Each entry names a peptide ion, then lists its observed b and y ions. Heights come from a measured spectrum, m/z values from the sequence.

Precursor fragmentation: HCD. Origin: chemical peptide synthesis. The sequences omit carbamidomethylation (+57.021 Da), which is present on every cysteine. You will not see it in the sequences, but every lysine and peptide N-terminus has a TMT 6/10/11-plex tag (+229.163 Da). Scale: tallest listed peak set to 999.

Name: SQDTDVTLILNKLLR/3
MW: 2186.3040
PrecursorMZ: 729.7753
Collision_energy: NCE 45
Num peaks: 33
175.119 360 y1
288.203 60 y2
317.202 170 b1
379.776 10 y4 2+
401.287 60 y3
436.798 10 y5 2+
445.261 140 b2
493.340 20 y6 2+
549.882 20 y7 2+
560.288 440 b3
606.424 20 y8 2+
656.948 30 y9 2+
661.335 100 b4
706.482 40 y10 2+
758.545 40 y4
776.362 999 b5
814.519 20 y12 2+
872.588 110 y5
875.431 230 b6
894.019 10 b12 2+
976.478 220 b7
985.672 200 y6
1007.103 20 b14 2+
1089.562 90 b8
1098.756 160 y7
1202.647 40 b9
1211.840 100 y8
1312.888 120 y9
1315.731 10 b10
1411.956 40 y10
1526.983 30 y11
1628.031 10 y12
1743.058 10 y13

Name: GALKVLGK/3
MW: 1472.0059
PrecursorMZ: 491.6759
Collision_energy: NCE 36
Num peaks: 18
287.192 200 b1
358.229 310 b2
376.276 979 y1
414.789 609 b4 2+
433.297 999 y2
464.323 729 b5 2+
471.313 340 b3
501.857 340 y5 2+
520.865 619 b6 2+
546.381 959 y3
549.376 180 b7 2+
558.399 789 y6 2+
593.918 280 y7 2+
645.450 669 y4
828.571 90 b4
927.639 70 b5
1002.708 40 y5
1040.723 60 b6

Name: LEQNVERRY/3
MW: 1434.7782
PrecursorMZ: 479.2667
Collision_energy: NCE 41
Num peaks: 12
247.645 200 y3 2+
338.182 120 y2
343.254 739 b1
472.297 999 b2
482.752 90 y7 2+
494.283 50 y3
547.273 90 y8 2+
549.809 100 b7 2+
600.355 430 b3
623.326 40 y4
714.398 330 b4
942.509 60 b6

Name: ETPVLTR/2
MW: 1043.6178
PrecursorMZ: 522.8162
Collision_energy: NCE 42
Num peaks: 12
175.119 999 y1
276.167 110 y2
293.190 10 y5 2+
359.213 480 b1
389.251 70 y3
460.260 789 b2
488.319 30 y4
557.313 40 b3
585.372 290 y5
656.382 819 b4
686.420 310 y6
769.466 210 b5

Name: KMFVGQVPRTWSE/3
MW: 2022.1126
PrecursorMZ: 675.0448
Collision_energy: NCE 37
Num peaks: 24
148.060 180 y1
235.092 180 y2
294.218 350 b1 2+
359.738 509 b2 2+
421.172 30 y3
433.272 769 b3 2+
482.806 270 b4 2+
511.317 240 b5 2+
575.346 999 b6 2+
587.428 190 b1
624.881 460 b7 2+
718.469 70 b2
775.373 470 y6
865.537 80 b3
874.442 130 y7
964.605 50 b4
1002.500 60 y8
1021.627 50 b5
1059.522 420 y9
1149.685 70 b6
1158.590 170 y10
1248.754 60 b7
1305.659 90 y11
1436.699 80 y12

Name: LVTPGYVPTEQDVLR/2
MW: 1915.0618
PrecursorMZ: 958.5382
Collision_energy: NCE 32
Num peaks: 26
175.119 160 y1
288.203 30 y2
343.254 689 b1
387.271 330 y3
442.323 759 b2
502.298 30 y4
543.370 909 b3
630.357 140 y5
687.357 30 y12 2+
697.445 60 b5
737.880 20 y13 2+
759.400 20 y6
860.508 210 b6
957.500 380 y8
1056.568 110 y9
1157.677 10 b9
1219.632 40 y10
1276.653 100 y11
1286.719 50 b10
1373.706 999 y12
1414.778 10 b11
1474.754 360 y13
1529.805 100 b12
1573.822 280 y14
1628.873 20 b13
1741.957 20 b14

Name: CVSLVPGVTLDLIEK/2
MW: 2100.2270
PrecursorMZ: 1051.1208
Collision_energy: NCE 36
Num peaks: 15
376.276 240 y1
390.201 260 b1
489.269 150 b2
505.318 190 y2
576.301 340 b3
618.402 100 y3
689.385 799 b4
731.486 210 y4
788.454 999 b5
846.513 140 y5
1041.596 70 b8
1060.645 120 y7
1313.788 909 y10
1412.856 120 y11
1612.972 40 y13

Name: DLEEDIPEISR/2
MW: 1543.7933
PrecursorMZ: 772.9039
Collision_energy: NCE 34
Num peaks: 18
175.119 210 y1
262.151 50 y2
345.197 320 b1
375.235 210 y3
458.281 120 b2
587.324 160 b3
601.330 220 y5
714.414 839 y6
716.366 90 b4
829.441 100 y7
831.393 999 b5
944.477 350 b6
958.484 90 y8
1087.527 70 y9
1170.573 150 b8
1200.611 150 y10
1283.657 30 b9
1370.689 40 b10

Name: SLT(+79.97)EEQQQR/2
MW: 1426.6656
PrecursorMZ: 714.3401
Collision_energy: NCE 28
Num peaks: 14
175.119 350 y1
303.178 140 y2
317.202 230 b1
430.286 290 b2
431.236 190 y3
559.295 480 y4
611.300 150 b3
688.337 450 y5
740.343 90 b4
817.380 999 y6
869.385 220 b5
997.444 100 b6
1125.503 70 b7
1253.561 80 b8

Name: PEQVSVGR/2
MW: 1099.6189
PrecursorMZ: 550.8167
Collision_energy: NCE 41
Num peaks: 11
175.119 999 y1
232.140 150 y2
331.209 60 y3
418.241 170 y4
456.266 270 b2
517.309 90 y5
584.324 669 b3
645.368 360 y6
683.393 290 b4
770.425 529 b5
774.410 180 y7